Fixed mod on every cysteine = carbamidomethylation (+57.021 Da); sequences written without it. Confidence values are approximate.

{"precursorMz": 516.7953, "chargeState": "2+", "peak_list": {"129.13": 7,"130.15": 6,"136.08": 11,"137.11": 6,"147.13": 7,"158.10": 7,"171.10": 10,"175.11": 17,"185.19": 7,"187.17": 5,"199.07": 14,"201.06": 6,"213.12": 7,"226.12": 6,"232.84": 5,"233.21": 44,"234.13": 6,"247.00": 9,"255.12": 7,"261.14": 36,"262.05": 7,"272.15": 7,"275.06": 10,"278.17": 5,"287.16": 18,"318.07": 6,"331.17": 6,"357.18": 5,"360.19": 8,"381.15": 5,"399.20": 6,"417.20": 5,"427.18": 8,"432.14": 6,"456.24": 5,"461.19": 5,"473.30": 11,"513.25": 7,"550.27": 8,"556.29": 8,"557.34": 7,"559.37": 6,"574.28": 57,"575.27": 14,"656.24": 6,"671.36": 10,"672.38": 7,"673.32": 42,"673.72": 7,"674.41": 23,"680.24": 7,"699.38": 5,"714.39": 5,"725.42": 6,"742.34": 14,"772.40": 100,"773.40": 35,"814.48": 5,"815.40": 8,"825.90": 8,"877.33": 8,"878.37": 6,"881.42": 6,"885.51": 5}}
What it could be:
  FLVVTNSPR (prob. 0.99)
Molecular formula: C47H77N13O13 | Monoisotopic mass: 1031.5764 Da | Matched intensity: 56% | Backbone bonds with an ion: 8 of 8 | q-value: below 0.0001 | Precursor neutral mass: 1031.576 Da
Peak annotations: y_1-NH3+ (158.10); y_1+ (175.11); a_2+ (233.21); y_2-NH3+ (255.12); b_2+ (261.14); y_2+ (272.15); b_3+ (360.19); y_4-NH3+ (456.24); y_4+ (473.30); y_5-H2O+ (556.29); y_5+ (574.28); y_5+ isotope (575.27); y_6+ (673.32); b_6+ (674.41); y_7+ (772.40); y_7+ isotope (773.40); y_8+ (885.51)

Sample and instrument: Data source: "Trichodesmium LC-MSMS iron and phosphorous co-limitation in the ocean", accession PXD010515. Sample origin: Trichodesmium erythraeum IMS101. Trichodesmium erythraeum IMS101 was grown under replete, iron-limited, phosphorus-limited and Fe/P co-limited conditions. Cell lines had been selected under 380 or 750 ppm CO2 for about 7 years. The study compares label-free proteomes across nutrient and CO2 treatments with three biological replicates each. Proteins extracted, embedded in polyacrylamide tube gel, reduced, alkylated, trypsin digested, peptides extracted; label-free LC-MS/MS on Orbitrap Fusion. Recorded for this sample: strain: IMS101. Cleavage enzyme: trypsin. Source instrument: Orbitrap Fusion. Fragment masses are of low resolution, good to about 0.5 m/z.